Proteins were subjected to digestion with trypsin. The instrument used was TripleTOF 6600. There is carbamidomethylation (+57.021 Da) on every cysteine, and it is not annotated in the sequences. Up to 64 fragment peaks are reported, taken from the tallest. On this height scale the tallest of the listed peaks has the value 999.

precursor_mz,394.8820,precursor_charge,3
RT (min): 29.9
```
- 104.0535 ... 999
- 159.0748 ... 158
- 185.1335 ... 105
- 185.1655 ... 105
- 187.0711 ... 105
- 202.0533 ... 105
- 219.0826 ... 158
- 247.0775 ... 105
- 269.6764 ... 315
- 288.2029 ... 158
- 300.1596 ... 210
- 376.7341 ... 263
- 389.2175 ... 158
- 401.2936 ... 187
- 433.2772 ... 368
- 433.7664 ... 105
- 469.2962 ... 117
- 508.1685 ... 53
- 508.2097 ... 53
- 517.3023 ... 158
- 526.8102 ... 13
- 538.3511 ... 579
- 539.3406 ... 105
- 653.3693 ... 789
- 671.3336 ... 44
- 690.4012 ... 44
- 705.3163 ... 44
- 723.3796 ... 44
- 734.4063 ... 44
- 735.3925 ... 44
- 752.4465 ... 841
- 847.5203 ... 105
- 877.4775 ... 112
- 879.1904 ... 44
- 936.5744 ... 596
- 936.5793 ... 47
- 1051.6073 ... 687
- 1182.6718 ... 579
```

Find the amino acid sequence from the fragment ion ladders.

Precursor neutral mass is 1181.624 Da (m/z 394.8820, charge state 3+).

The y series is read from the C-terminus and starts from water plus a proton (19.018):
y2 288.2029: +269.1851 = a gap (could be L/I + R, in either order)
y3 401.2936: +113.0907 = L/I
y4 538.3511: +137.0575 = H
y5 653.3693: +115.0182 = D
y6 752.4465: +99.0772 = V
y8 936.5744: +184.1279 = a gap (could be A + L/I, in either order)
y9 1051.6073: +115.0329 = D
Spacing between the final y ion and MH+: 131.02 = M

Partial sequence: MD<gap 184.1279>VDHL<gap 269.1851>. Mass does not tell L from I, so L stands for either.

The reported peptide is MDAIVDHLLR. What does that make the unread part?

The gap of 184.1279 is AI, calculated 184.121.
The gap of 269.1851 is LR, calculated 269.185.
Total: 1181.623 Da calculated, 1181.624 Da from the precursor.

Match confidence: almost certain, 99%
Ion assignments: y2 +LR at 288.2029, y3 +L at 401.2936, y4 +H at 538.3511, y4(2+) at 269.6764, y5 +D at 653.3693, y6 +V at 752.4465, y6(2+) at 376.7341, y7(2+) +I at 433.2772, y8 +A at 936.5744, y9 +D at 1051.6073, b2 +MD at 247.0775, y7-H2O at 847.5203, y9-H2O(2+) at 517.3023, a2 at 219.0826, internal DA at 187.0711, internal DAI at 300.1596, imm M at 104.0535